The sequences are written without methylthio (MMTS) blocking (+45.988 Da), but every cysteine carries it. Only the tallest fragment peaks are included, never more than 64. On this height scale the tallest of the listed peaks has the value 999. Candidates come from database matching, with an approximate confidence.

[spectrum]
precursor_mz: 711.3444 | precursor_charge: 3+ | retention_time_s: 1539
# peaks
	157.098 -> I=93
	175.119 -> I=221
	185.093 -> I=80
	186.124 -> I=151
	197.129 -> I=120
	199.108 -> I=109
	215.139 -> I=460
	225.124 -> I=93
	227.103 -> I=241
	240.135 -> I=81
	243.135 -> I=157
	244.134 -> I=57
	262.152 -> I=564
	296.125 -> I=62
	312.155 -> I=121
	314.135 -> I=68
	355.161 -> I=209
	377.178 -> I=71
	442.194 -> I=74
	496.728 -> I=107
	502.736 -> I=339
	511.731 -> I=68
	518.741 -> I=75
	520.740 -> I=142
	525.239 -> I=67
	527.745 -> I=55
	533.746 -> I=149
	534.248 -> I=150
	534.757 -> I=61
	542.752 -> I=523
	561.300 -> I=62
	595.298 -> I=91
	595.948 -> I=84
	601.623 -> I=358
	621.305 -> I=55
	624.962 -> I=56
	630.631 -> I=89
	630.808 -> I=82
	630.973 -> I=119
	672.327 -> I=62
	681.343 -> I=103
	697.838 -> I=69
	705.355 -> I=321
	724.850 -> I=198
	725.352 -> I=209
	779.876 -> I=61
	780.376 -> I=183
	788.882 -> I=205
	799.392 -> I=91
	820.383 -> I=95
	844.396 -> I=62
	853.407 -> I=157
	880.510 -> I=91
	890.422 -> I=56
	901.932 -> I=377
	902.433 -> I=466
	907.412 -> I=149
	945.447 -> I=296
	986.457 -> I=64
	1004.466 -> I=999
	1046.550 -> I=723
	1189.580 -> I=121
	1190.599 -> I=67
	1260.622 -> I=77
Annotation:
157.098,SP-CO internal
175.119,y1
185.093,SP internal
186.124,GK internal
199.108,PE-CO internal
215.139,a2
225.124,b2-H2O
227.103,PE internal
243.135,b2
296.125,SPE-H2O internal
312.155,b3-H2O
314.135,SPE internal
355.161,PEQ internal
442.194,SPEQ internal
502.736,y10^2
561.300,y5
595.298,y12^2
601.623,y18^3
630.631,y19^3
630.808,y13^2
672.327,y14-H2O^2
681.343,y14^2
705.355,y7
724.850,y15^2
725.352,y15^2+i
779.876,y16-H2O^2
780.376,y16-NH3^2
788.882,y16^2
820.383,y8
844.396,y17-H2O^2
853.407,y17^2
901.932,y18^2
902.433,y18^2+i
907.412,y9
945.447,y19^2
986.457,y10-H2O
1004.466,y10
1189.580,y12
1260.622,y13
Proposed peptide: ELSPEQSTAGKPSDGSSALDR
Confidence in the match: 99%
Modifications: none
Elemental formula: C86H142N26O37
Calculated mass: 2131.0029 Da
Error: +4.0 ppm
Explained intensity: 67%
Source protein: Guanine nucleotide-binding protein-like 3 (Gnl3, Q8CI11)
Protein positions: 503-523
Neutral mass: 2131.011 Da
Residues whose order the peaks leave open: E1-L2, G10-K11, G15-S16, S17-D20

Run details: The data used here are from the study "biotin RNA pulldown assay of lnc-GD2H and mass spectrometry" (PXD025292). Taxonomy: Mus musculus. Experimental condition: strain: C2C12; material: myoblast cell protein extract; treatment: biotinylated lnc-GD2H RNA pulldown; extract: streptavidin RNA pulldown, excised gel band. Digestion was done with trypsin. The spectra were recorded on Q Exactive.